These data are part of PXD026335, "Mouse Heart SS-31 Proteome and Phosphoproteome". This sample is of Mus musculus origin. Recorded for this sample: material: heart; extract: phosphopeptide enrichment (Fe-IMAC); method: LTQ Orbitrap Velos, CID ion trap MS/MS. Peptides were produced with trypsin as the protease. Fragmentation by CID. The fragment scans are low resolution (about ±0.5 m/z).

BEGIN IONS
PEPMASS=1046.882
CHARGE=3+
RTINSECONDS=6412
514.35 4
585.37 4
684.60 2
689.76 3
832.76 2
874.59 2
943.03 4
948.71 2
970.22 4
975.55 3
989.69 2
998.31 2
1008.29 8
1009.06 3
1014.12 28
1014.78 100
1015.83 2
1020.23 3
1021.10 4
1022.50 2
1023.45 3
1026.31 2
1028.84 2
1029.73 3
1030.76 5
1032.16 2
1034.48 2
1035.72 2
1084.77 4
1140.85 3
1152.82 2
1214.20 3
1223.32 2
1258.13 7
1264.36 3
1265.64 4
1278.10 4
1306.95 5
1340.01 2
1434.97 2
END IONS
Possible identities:
1) [Acetyl]-GDQALSFLKDFLAGGIAAAVS[Phospho]KTAVAPIER	65%
2) [Acetyl]-GDQALSFLKDFLAGGIAAAVSKT[Phospho]AVAPIER	25%
Protein: ADP/ATP translocase 1 (Slc25a4, P48962); Location: 2-31; Taxon: Mus musculus; Precursor neutral mass: 3137.624 Da
Annotated peaks (first sequence): 1014.12 [y29+++], 1306.95 [y25++], 514.35 [y4], 585.37 [y5], 1140.85 [y23-H3PO4++], 1214.20 [y24-H3PO4++], 1264.36 [b26-H3PO4++], 1020.23 [y21-H3PO4++], 874.59 [b8], 684.60 [y6], 1152.82 [y11-H3PO4]